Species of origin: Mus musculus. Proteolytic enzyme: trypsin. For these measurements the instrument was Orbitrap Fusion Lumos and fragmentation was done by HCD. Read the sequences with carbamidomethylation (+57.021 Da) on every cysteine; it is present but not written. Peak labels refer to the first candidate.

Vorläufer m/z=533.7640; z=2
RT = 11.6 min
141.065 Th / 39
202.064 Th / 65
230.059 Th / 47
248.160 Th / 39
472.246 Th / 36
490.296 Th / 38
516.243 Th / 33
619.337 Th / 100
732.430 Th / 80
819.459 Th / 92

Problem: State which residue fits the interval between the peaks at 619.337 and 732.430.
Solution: The step is 113.093; leucine or isoleucine (L/I) has residue mass 113.084 and matches it.

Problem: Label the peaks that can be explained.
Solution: 230.059 b2-H2O, 248.160 y2, 490.296 y3, 619.337 y4, 732.430 y5, 819.459 y6

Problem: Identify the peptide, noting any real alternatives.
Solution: CSSLEK[+114.0429]TK
Match probability: 95%

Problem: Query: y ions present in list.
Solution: y2, y3, y4, y5 and y6.

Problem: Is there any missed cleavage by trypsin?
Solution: None present.

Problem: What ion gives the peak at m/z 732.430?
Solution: m/z: 732.430 | Ion: y5 | Description: the last 5 residues (LEKTK), charge 1+

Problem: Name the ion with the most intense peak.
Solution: m/z 619.337, ion y4, the last 4 residues (EKTK), charge 1+.